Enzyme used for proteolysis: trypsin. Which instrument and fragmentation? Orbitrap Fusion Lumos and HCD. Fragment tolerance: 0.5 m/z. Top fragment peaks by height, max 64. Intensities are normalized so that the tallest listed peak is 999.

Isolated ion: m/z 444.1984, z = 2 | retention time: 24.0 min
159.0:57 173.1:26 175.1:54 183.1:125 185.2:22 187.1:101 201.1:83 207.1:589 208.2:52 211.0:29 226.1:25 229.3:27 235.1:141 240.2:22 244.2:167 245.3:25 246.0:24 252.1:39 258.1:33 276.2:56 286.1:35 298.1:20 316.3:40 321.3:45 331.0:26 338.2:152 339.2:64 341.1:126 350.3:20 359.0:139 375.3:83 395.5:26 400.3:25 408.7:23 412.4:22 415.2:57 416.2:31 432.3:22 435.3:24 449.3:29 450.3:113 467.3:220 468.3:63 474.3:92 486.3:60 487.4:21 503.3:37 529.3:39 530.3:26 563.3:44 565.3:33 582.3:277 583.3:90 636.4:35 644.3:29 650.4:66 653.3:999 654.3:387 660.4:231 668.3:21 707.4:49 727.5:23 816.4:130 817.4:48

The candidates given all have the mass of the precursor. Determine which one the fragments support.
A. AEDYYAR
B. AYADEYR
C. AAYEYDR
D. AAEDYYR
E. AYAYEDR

AYADEYR, option B. The counts of b and y ions that match are 6 for A, 8 for B, 5 for C, 4 for D and 6 for E.

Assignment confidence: 99%
Peak labels: a2 = 207.1; b2 = 235.1; y2-NH3 = 321.3; y2 = 338.2; y3-H2O = 449.3; y3-NH3 = 450.3; y3 = 467.3; y3 13C = 468.3; y4-NH3 = 565.3; y4 = 582.3; y4 13C = 583.3; y5-NH3 = 636.4; y5 = 653.3; y5 13C = 654.3; y6 = 816.4; y6 13C = 817.4